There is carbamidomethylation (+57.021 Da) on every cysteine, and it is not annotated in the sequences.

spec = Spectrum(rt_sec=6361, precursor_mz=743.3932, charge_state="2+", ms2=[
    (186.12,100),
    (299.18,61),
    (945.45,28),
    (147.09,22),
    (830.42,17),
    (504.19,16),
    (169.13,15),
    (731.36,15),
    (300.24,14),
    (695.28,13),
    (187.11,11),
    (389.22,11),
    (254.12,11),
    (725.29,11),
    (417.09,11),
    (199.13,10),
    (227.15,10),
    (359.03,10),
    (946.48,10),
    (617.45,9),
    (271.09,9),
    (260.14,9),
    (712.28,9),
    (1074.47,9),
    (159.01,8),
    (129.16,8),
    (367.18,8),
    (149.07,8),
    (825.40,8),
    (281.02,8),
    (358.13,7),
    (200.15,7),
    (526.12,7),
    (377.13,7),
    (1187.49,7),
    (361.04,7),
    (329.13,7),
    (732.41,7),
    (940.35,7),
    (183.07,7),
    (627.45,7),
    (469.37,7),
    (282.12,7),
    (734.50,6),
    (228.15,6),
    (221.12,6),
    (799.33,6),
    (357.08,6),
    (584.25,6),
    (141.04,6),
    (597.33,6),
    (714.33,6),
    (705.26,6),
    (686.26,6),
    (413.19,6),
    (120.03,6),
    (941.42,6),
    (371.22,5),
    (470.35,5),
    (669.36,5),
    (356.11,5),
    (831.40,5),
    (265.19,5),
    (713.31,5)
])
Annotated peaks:
b(2) 186.12
b(3) 299.18
y(8) 945.45
y(1) 147.09
y(7) 830.42
y(4) 504.19
b(2)-NH3 169.13
y(6) 731.36
y(3) 389.22
y(8) iso1 946.48
y(5) 617.45
a(3) 271.09
y(2) 260.14
y(9) 1074.47
y(1)-H2O 129.16
b(3)-H2O 281.02
y(10) 1187.49
y(6) iso1 732.41
prec-H2O(2+) 734.50
y(6)-NH3 714.33
y(3)-H2O 371.22
y(7) iso1 831.40
Peptide candidates:
#1 ANILEDVNLDELK [secure]
PTMs: none | Chemical formula: C64H108N16O24 | Theoretical neutral mass: 1484.7722 Da | Mass error: -0.3 ppm | Backbone bonds with an ion: 11 of 12 | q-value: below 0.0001 | Protein: Midasin (Mdn1, A2ANY6) | Taxon: Mus musculus | Order taken from the database: A1-N2

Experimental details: The sample was taken from Mus musculus. Conditions of this sample: material: foetal testis; time: embryonic day 16.5; genotype: wild type; treatment: benzonase; extract: anti-HA immunoprecipitation. Proteolysis: trypsin. MS instrument: Orbitrap Fusion Lumos | fragmentation: HCD. Fragment masses are of low resolution, good to about 0.5 m/z.